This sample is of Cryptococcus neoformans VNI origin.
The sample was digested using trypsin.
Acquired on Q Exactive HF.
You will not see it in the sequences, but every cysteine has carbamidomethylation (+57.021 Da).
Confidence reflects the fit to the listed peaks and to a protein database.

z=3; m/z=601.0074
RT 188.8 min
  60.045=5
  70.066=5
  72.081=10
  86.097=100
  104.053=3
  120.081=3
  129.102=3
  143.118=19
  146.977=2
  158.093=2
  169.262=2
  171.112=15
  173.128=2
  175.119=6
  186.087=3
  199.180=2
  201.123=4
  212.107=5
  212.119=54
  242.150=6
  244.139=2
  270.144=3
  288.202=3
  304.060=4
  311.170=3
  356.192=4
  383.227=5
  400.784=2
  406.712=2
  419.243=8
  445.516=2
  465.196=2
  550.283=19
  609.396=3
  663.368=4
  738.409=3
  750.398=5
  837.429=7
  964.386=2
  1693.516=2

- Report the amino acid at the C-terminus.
  It is arginine (R).

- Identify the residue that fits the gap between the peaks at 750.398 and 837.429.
  The distance between the peaks is 87.031, which fits the residue mass of serine (S), 87.032.

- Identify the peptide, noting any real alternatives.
  GLANPTALLLSSLMMLR [99%]

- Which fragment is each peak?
    86.097 imm L/I
  550.283 y4
  143.118 a2
  171.112 b2
  419.243 y3
  837.429 y7
  175.119 y1
  242.150 b3
  60.045 imm S
  750.398 y6
  70.066 imm P
  383.227 int. PTAL
  663.368 y5
  356.192 b4
  201.123 int. LS
  186.087 int. AN
  288.202 y2
  270.144 int. PTA
  609.396 int. PTALLL
  104.053 imm M
  738.409 b8
  173.128 int. LS-CO
  158.093 y1-NH3

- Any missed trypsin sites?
  Missed sites: 0.

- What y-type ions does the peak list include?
  y1, y2, y3, y4, y5, y6 and y7.

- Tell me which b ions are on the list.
  b2, b3, b4 and b8.